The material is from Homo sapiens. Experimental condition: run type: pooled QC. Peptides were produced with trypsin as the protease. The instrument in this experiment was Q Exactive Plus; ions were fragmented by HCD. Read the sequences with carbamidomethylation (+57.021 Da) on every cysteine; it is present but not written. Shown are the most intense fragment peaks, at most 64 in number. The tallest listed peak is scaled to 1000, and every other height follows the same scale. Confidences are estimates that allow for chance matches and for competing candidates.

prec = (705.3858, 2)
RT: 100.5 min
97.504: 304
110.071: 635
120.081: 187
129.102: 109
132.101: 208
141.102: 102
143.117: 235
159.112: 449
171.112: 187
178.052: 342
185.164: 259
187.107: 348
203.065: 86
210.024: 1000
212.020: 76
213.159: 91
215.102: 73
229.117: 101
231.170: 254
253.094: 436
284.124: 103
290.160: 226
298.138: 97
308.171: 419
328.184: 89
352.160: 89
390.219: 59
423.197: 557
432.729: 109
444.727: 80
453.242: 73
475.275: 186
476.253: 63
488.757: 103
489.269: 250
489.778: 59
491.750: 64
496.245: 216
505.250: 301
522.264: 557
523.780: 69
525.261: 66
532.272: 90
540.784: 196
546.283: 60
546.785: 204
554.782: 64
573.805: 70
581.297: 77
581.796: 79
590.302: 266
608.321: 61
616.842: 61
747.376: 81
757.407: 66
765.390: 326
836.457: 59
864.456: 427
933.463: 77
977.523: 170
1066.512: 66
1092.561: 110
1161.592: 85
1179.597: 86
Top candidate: AVHDVKDVLDSVL, probability 99%
Molecular formula: C62H104N16O21
Monoisotopic mass: 1408.7562 Da
Precursor error: +0.6 ppm
Bond coverage: 10 of 12
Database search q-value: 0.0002
Protein: Dermcidin (DCD, P81605)
Location: 98-110
Observed mass: 1408.757 Da
Peptide ends: one end was not made by the enzyme
Residues whose order the peaks leave open: A1-V2, K6-D7
Peak annotations:
97.504: 304 "unassigned"
110.071: 635 "imm(H)"
120.081: 187 "unassigned"
129.102: 109 "unassigned"
132.101: 208 "y1"
141.102: 102 "unassigned"
143.117: 235 "a2"
159.112: 449 "int. SV-CO"
171.112: 187 "b2"
178.052: 342 "unassigned"
185.164: 259 "unassigned"
187.107: 348 "int. SV"
203.065: 86 "int. DS"
210.024: 1000 "unassigned"
212.020: 76 "unassigned"
213.159: 91 "y2-H2O"
215.102: 73 "int. DV"
229.117: 101 "int. LD"
231.170: 254 "y2"
253.094: 436 "int. HD"
284.124: 103 "unassigned"
290.160: 226 "b3-H2O"
298.138: 97 "unassigned"
308.171: 419 "b3"
328.184: 89 "int. DVL"
352.160: 89 "int. VHD"
390.219: 59 "unassigned"
423.197: 557 "b4"
432.729: 109 "b8^2"
444.727: 80 "unassigned"
453.242: 73 "unassigned"
475.275: 186 "unassigned"
476.253: 63 "unassigned"
488.757: 103 "unassigned"
489.269: 250 "b9^2"
489.778: 59 "unassigned"
491.750: 64 "unassigned"
496.245: 216 "unassigned"
505.250: 301 "unassigned"
522.264: 557 "b5"
523.780: 69 "unassigned"
525.261: 66 "unassigned"
532.272: 90 "unassigned"
540.784: 196 "unassigned"
546.283: 60 "unassigned"
546.785: 204 "b10^2"
554.782: 64 "unassigned"
573.805: 70 "unassigned"
581.297: 77 "b11-H2O^2"
581.796: 79 "b11-NH3^2"
590.302: 266 "b11^2"
608.321: 61 "unassigned"
616.842: 61 "unassigned"
747.376: 81 "b7-H2O"
757.407: 66 "unassigned"
765.390: 326 "b7"
836.457: 59 "a8"
864.456: 427 "b8"
933.463: 77 "unassigned"
977.523: 170 "unassigned"
1066.512: 66 "unassigned"
1092.561: 110 "b10"
1161.592: 85 "b11-H2O"
1179.597: 86 "b11"